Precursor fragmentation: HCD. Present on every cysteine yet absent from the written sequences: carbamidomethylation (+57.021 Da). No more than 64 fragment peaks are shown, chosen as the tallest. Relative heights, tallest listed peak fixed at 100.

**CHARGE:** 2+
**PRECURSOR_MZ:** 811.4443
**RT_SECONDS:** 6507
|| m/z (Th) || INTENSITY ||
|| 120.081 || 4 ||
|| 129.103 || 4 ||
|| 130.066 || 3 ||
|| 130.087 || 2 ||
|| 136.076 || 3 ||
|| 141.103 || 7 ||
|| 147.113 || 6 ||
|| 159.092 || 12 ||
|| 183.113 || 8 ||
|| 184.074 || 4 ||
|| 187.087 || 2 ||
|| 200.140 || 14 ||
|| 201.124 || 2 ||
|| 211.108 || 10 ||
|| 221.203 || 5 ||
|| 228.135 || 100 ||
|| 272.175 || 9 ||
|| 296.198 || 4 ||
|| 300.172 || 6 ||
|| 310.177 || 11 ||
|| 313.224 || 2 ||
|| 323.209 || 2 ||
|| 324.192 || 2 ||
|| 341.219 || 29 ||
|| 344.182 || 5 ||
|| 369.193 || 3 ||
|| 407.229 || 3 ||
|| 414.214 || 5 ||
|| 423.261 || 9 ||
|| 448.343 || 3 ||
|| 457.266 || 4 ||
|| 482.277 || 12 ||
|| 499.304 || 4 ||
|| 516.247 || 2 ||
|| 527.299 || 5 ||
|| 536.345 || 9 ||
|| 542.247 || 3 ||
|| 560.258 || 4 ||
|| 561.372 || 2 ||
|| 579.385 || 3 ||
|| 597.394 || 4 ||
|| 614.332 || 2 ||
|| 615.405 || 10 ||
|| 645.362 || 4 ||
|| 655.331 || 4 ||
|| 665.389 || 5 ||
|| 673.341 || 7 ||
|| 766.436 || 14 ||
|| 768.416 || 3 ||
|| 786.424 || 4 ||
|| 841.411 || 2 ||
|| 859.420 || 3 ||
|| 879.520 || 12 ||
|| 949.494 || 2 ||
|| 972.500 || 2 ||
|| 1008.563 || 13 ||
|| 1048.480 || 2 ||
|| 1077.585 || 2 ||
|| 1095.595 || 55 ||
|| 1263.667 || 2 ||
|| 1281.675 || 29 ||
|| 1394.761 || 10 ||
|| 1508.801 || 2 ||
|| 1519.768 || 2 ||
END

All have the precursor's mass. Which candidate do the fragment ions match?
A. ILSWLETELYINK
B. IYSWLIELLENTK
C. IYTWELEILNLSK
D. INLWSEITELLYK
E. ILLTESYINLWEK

D = INLWSEITELLYK.

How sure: 99%
Identified fragments: 228.135 [b2], 1095.595 [y9], 341.219 [b3], 1281.675 [y10], 200.140 [a2], 766.436 [y6], 1008.563 [y8], 879.520 [y7], 159.092 [imm(W)], 310.177 [y2], 1394.761 [y11], 211.108 [b2-NH3], 272.175 [int. LW-CO], 423.261 [y3], 536.345 [y4], 147.113 [y1], 300.172 [int. LW], 527.299 [b4], 414.214 [int. NLW], 344.182 [int. EIT], 665.389 [y5], 499.304 [a4], 457.266 [int. ITEL], 129.103 [y1-H2O], 136.076 [imm(Y)], 1077.585 [y9-H2O], 313.224 [a3], 130.087 [y1-NH3], 1508.801 [y12], 323.209 [b3-H2O], 516.247 [int. LWSE], 324.192 [b3-NH3], 614.332 [b5], 1263.667 [y10-H2O]